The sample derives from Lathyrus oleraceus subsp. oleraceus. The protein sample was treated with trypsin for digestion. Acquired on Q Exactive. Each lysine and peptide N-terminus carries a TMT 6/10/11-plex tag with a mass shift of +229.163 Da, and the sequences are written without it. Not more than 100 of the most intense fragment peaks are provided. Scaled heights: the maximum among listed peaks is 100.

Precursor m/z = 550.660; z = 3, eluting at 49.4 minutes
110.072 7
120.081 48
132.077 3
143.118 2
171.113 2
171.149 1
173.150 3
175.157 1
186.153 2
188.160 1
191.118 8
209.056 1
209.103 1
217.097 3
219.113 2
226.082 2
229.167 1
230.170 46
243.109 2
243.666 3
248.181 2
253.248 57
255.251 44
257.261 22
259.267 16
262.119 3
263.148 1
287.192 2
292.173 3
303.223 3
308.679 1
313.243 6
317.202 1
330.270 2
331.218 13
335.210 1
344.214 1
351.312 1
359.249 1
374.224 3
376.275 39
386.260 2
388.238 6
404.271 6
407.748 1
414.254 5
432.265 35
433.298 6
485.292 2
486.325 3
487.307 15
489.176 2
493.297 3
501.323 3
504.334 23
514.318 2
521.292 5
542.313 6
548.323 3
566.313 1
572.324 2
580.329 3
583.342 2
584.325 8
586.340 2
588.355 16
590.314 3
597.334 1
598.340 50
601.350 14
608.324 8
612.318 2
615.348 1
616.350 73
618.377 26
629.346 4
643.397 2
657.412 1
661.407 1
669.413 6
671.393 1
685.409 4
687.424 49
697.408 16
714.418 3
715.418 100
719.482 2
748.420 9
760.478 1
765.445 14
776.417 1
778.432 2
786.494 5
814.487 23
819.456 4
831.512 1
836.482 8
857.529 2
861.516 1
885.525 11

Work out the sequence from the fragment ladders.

At charge 3+, a precursor m/z of 550.660 gives a neutral mass of 1648.958 Da.

The y-ion series, read from the C-terminus, with a start of 19.018 (water plus a proton):
y1 376.275: +357.257 = K(+229.16)
y2 504.334: +128.059 = Q
y3 618.377: +114.043 = N
y4 765.445: +147.068 = F
y5 836.482: +71.037 = A
Remaining mass between the last y ion and MH+: 813.48 = a gap, left open

Reading the b ions from the N-terminus, with a proton (1.007) as the start:
b1 331.218: +330.211 = T with the terminal +229.16
b2 432.265: +101.047 = T
b4 616.350: +184.085 = a gap, perhaps P + S
b5 715.418: +99.068 = V
b6 814.487: +99.069 = V
b7 885.525: +71.038 = A

Partial sequence: TT<gap 184.085>VVAFNQK.

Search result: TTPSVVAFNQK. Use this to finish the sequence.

184.085 = PS (calculated 184.085)
The whole peptide comes to 1648.955 Da, against 1648.958 measured.

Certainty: very strong, 99%
Annotation: 120.081 -> imm. F, 143.118 -> internal VA-CO, 171.113 -> internal VA, 191.118 -> internal AF-CO, 219.113 -> internal AF, 230.170 -> intact tag, 243.109 -> internal NQ, 262.119 -> internal FN, 303.223 -> a1, 331.218 -> b1, 359.249 -> y1-NH3, 376.275 -> y1, 404.271 -> a2, 414.254 -> b2-H2O, 432.265 -> b2, 486.325 -> y2-H2O, 487.307 -> y2-NH3, 501.323 -> a3, 504.334 -> y2, 588.355 -> a4, 598.340 -> b4-H2O, 601.350 -> y3-NH3, 616.350 -> b4, 618.377 -> y3, 687.424 -> a5, 697.408 -> b5-H2O, 715.418 -> b5, 748.420 -> y4-NH3, 765.445 -> y4, 786.494 -> a6, 814.487 -> b6, 819.456 -> y5-NH3, 836.482 -> y5, 857.529 -> a7, 885.525 -> b7